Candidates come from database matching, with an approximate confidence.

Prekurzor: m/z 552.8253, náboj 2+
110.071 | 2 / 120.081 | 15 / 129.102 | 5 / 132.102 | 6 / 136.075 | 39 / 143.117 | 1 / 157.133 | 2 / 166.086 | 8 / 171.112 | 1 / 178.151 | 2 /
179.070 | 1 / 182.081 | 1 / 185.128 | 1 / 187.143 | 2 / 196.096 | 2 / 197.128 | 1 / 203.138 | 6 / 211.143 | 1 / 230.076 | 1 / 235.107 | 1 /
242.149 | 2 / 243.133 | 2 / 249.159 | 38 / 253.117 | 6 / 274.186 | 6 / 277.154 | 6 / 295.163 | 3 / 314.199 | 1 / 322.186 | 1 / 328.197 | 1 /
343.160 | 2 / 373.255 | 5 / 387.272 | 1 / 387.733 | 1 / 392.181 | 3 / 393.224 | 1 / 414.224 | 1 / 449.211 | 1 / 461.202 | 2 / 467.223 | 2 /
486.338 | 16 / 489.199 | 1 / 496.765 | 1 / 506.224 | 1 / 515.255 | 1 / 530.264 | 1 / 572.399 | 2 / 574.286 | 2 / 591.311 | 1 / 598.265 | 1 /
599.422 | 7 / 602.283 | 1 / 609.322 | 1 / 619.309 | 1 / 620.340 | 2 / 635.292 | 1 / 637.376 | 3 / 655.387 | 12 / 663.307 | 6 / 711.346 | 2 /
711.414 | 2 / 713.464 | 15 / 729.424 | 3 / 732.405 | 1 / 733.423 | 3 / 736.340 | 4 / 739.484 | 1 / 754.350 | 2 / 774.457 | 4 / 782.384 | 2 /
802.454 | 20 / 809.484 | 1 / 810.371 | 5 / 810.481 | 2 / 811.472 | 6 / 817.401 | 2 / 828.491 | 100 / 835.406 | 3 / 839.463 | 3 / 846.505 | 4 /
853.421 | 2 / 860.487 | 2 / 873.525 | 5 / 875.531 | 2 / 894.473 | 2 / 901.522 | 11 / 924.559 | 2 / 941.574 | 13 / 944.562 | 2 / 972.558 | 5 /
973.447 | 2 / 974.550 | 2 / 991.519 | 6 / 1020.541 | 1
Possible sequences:
  YIDNLLVRV (confidence 0.99)
PTMs: none
Theoretical neutral mass: 1103.6339 Da
Mass error: +1.9 ppm
Share of listed intensity explained: 54%
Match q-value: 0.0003
Fragment matches: 136.075 -> imm(Y), 230.076 -> internal-DN, 249.159 -> a2, 274.186 -> y2, 277.154 -> b2, 343.160 -> internal-IDN, 373.255 -> y3, 392.181 -> b3, 486.338 -> y4, 489.199 -> b4-NH3, 506.224 -> b4, 591.311 -> a5, 599.422 -> y5, 602.283 -> b5-NH3, 619.309 -> b5, 713.464 -> y6, 810.481 -> y7-H2O, 811.472 -> y7-NH3, 828.491 -> y7, 941.574 -> y8

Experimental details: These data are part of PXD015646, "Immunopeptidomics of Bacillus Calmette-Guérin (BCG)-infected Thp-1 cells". PMA-differentiated THP-1 cells infected with BCG-GFP; lysis, immunoprecipitation with W6/32 (HLA class I), acid elution, RP-HPLC cleanup into two pooled fractions (odd/even); nanoLC-MS/MS on Orbitrap Fusion Lumos, HCD, searched with no enzyme specificity. Sample details: organism: Homo sapiens infected with Mycobacterium bovis BCG; strain: THP-1; material: macrophage-like cells (PMA-differentiated); treatment: infection with BCG-GFP; extract: HLA class I-bound peptides (W6/32 immunoprecipitation); fraction: pooled odd HPLC fractions. Was there a digestion step? No, the peptides were measured without protease treatment. The mass spectrometer used for acquisition was Orbitrap Fusion Lumos.